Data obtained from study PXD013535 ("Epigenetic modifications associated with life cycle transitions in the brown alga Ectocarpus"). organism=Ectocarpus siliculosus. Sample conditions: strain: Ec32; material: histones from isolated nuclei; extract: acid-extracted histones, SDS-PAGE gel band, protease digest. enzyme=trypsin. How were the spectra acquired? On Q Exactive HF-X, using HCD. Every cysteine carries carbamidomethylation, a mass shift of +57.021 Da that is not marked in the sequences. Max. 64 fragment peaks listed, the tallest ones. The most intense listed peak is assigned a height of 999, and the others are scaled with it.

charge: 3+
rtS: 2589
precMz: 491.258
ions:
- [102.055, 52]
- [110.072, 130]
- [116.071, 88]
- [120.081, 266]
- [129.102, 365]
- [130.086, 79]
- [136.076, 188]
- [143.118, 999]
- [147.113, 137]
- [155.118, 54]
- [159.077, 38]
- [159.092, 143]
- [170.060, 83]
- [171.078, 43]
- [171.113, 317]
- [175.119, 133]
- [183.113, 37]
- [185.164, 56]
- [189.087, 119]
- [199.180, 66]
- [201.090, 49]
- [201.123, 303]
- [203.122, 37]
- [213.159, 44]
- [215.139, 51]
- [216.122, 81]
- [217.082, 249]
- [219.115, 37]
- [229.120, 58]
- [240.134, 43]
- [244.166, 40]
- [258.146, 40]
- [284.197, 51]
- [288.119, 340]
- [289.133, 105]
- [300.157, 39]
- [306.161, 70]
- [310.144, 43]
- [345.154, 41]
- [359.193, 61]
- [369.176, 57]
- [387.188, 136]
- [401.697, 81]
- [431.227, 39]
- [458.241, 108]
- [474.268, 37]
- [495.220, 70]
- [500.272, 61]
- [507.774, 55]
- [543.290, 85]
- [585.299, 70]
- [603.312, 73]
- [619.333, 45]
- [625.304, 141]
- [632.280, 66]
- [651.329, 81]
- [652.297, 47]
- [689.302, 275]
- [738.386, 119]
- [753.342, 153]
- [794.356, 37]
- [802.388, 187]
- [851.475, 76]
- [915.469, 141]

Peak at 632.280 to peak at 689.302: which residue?
A gap of 57.022 fits glycine (G), residue mass 57.021.

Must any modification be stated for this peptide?
Yes, the peptide is modified: oxidation on M12.

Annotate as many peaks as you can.
y1 +K 147.113
y5 495.220
y6 +H 632.280
y7 +G 689.302
y7++ 345.154
y8 +I 802.388
y8++ 401.697
y9 +L 915.469
y9++ 458.241
y10++ +V 507.774
y11++ +A 543.290
y13++ +SE 651.329
b2 +GL 171.113
b3 +S 258.146
b4 +E 387.188
y1-H2O 129.102
y1-NH3 130.086
y5-CH4SO 431.227
y7-CH4SO 625.304
y8-CH4SO 738.386
y9-CH4SO 851.475
y13-CH4SO++ 619.333
b3-H2O 240.134
b4-H2O 369.176
a2 143.118
a4 359.193
int(LS-H2O) 183.113
int(VL-CO) 185.164
int(SE-CO) 189.087
int(LS) 201.123
int(VL) 213.159
int(SE) 217.082
int(AVL) 284.197
int(SEA) 288.119
int(EAV) 300.157
imm(E) 102.055
imm(H) 110.072

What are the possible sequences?
GLSEAVLIGHSM(ox)GGK
Certainty: confident, 99%

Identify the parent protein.
AB hydrolase-1 domain-containing protein (Esi_0005_0195, D8LNT7), residues 182 to 196.

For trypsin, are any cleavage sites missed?
None.